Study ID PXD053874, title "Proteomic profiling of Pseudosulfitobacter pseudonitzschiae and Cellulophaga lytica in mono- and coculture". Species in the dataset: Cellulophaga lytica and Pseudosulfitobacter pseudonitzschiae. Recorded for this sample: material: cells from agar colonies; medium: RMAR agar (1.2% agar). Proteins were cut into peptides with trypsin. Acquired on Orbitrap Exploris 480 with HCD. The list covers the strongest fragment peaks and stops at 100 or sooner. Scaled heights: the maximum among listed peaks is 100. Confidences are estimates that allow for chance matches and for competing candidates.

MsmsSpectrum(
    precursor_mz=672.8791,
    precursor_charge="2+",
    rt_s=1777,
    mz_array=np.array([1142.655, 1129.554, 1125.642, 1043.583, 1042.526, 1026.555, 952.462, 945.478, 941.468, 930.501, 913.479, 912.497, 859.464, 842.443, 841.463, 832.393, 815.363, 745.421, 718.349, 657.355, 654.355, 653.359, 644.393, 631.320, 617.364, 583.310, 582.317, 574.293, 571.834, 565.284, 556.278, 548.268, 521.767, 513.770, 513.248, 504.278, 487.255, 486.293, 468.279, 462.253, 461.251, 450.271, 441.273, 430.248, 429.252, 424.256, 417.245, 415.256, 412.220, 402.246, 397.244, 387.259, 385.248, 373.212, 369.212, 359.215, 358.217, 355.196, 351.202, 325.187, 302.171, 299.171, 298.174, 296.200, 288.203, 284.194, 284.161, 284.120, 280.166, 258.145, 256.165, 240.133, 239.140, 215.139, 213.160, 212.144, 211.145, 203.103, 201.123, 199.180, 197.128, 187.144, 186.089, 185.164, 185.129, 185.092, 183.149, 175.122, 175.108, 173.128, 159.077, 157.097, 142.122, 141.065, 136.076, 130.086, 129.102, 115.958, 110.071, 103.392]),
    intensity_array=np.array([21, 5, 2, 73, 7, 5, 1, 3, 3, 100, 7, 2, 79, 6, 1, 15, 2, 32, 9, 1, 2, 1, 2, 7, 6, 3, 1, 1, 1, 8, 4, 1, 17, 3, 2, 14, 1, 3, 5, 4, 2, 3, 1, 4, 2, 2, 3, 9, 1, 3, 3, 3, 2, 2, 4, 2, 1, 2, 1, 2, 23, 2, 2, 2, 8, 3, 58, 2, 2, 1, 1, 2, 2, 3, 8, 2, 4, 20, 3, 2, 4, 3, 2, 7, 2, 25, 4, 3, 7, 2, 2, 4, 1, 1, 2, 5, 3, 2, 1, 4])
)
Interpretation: TTVLANAGLSELR
P(correct): 0.99
Alternative assignments: nothing close
Modified residues: none; Elemental formula: C57H101N17O20; Theoretical neutral mass: 1343.7409 Da; Share of listed intensity explained: 75%; Bonds covered: 10 of 12; From protein: Elongation factor Tu (tuf, F0RA37); Residues: 33-45; Species: Cellulophaga lytica; Measured neutral mass: 1343.744 Da; Peptide ends: one end was not made by the enzyme
Marked peaks:
m/z 175.122: y1
m/z 288.203: y2
m/z 417.245: y3
m/z 504.278: y4
m/z 617.364: y5
m/z 745.421: y7
m/z 373.212: y7^2+
m/z 859.464: y8
m/z 930.501: y9
m/z 1043.583: y10
m/z 1142.655: y11
m/z 571.834: y11^2+
m/z 203.103: b2
m/z 302.171: b3
m/z 415.256: b4
m/z 486.293: b5
m/z 487.255: y4-17
m/z 657.355: y6-17
m/z 842.443: y8-17
m/z 912.497: y9-18
m/z 913.479: y9-17
m/z 1026.555: y10-17
m/z 185.092: b2-18
m/z 284.161: b3-18
m/z 397.244: b4-18
m/z 468.279: b5-18
m/z 583.310: b6-17
m/z 653.359: b7-18
m/z 175.108: a2
m/z 387.259: a4
m/z 173.128: internal TV-28
m/z 185.129: internal LA
m/z 185.164: internal VL-28
m/z 186.089: internal AN
m/z 201.123: internal TV
m/z 213.160: internal VL
m/z 240.133: internal GLS-18
m/z 258.145: internal GLS
m/z 284.194: internal VLA
m/z 299.171: internal LAN
m/z 385.248: internal TVLA